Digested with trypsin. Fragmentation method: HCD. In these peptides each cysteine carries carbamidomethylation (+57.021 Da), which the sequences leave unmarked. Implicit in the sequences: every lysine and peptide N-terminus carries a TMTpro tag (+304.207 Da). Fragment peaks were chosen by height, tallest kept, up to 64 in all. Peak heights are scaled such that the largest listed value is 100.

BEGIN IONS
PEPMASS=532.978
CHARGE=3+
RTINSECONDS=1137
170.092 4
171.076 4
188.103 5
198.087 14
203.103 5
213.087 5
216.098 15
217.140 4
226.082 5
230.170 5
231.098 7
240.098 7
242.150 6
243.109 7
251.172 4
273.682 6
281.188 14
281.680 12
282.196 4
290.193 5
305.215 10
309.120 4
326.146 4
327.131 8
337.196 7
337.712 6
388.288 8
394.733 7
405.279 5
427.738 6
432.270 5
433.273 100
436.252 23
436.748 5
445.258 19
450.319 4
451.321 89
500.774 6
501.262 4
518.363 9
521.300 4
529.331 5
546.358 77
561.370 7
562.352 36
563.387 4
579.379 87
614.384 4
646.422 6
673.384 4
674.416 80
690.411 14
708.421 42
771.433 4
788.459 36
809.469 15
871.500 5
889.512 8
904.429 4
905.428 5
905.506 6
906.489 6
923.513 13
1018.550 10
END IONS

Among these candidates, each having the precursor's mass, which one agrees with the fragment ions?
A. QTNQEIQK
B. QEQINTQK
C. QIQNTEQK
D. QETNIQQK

The answer is C.

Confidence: 0.99
Peak identities: 188.103 [internal NT-CO] | 198.087 [internal NT-H2O] | 203.103 [internal TE-CO] | 213.087 [internal TE-H2O] | 216.098 [internal NT] | 231.098 [internal TE] | 242.150 [internal IQ] | 243.109 [internal QN] | 281.680 [y2-NH3++] | 290.193 [y2++] | 305.215 [intact tag] | 405.279 [a1+] | 433.273 [b1+] | 451.321 [y1+] | 518.363 [a2+] | 529.331 [b2-NH3+] | 546.358 [b2+] | 561.370 [y2-H2O+] | 562.352 [y2-NH3+] | 579.379 [y2+] | 646.422 [a3+] | 674.416 [b3+] | 690.411 [y3-H2O+] | 708.421 [y3+] | 771.433 [b4-NH3+] | 788.459 [b4+] | 809.469 [y4+] | 871.500 [b5-H2O+] | 889.512 [b5+] | 905.506 [y5-H2O+] | 906.489 [y5-NH3+] | 923.513 [y5+] | 1018.550 [b6+]